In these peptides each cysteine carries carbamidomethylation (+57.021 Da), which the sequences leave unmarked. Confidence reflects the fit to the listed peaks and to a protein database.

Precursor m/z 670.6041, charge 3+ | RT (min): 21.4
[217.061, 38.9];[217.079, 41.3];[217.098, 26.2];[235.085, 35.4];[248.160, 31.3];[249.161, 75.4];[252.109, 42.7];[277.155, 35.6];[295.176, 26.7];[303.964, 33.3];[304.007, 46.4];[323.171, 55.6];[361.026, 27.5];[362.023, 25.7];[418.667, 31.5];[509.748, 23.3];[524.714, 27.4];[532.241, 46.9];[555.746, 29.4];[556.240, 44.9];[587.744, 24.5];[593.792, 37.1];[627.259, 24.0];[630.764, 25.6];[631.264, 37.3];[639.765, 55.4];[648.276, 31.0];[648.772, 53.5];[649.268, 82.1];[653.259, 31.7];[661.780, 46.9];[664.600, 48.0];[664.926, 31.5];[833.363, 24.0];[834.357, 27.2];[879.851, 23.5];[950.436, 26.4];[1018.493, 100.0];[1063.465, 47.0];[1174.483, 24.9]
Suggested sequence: NHGESSHSPDM[Oxidation]SYEAMSK
Match confidence: 45%
Alternative assignments: NHGESSHSPDMSYEAM[Oxidation]SK [15%]
The doubt is over which residue is modified.
Ion assignments (best match): 1174.483 -> y10, 587.744 -> y10++, 631.264 -> y11++ +S, 879.851 -> y16++, 252.109 -> b2 +NH, 418.667 -> b8++, 524.714 -> b10++ +PD, 555.746 -> y10-CH4SO++, 235.085 -> b2-NH3, 664.600 -> precursor-H2O+++, 664.926 -> precursor-NH3+++

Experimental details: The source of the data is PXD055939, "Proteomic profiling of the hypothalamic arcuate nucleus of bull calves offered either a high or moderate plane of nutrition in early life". The origin of the sample is Bos taurus. Recorded for this sample: material: hypothalamic arcuate nucleus. For digestion, trypsin was used. Mass spectrometer Q Exactive HF, fragmentation HCD.